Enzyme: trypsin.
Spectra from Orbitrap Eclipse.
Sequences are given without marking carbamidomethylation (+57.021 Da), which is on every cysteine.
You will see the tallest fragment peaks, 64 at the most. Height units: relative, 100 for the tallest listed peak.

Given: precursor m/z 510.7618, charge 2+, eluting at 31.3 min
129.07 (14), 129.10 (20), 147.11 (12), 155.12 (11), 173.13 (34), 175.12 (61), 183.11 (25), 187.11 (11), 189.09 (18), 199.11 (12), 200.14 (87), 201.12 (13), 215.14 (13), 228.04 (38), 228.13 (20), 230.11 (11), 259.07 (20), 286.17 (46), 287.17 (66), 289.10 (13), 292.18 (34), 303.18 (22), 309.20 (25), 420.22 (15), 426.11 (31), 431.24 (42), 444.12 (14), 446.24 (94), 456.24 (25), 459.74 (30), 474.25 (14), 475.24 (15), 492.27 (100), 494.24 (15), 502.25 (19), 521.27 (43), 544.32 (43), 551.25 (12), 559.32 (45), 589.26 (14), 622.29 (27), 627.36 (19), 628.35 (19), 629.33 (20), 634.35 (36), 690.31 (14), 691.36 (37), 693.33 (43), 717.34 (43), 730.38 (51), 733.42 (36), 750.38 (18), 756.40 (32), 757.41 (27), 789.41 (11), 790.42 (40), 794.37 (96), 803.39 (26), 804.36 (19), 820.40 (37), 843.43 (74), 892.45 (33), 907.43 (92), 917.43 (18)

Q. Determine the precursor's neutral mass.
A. The neutral mass is 1019.509 Da, from (m/z − 1.00728) × 2.

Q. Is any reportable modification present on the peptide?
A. Yes. Present: oxidation on M4.

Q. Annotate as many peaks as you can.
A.
m/z 907.43: y7
m/z 843.43: y7-CH4SO
m/z 175.12: y1
m/z 544.32: y4
m/z 431.24: y3
m/z 691.36: y5
m/z 820.40: y6
m/z 173.13: a2
m/z 756.40: y6-CH4SO
m/z 183.11: b2-H2O
m/z 303.18: y2
m/z 627.36: y5-CH4SO
m/z 502.25: precursor-NH3(2+)
m/z 201.12: b2

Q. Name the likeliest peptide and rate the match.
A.
1. ISEM[Oxidation]IQQR	firm, 99%
Another precursor seems to contribute: NLTAAAM[Oxidation]EGK/2 at m/z 511.25, with y1 147.11, b2 228.13, y5 551.25, y6 622.29, y7 693.33, y8 794.37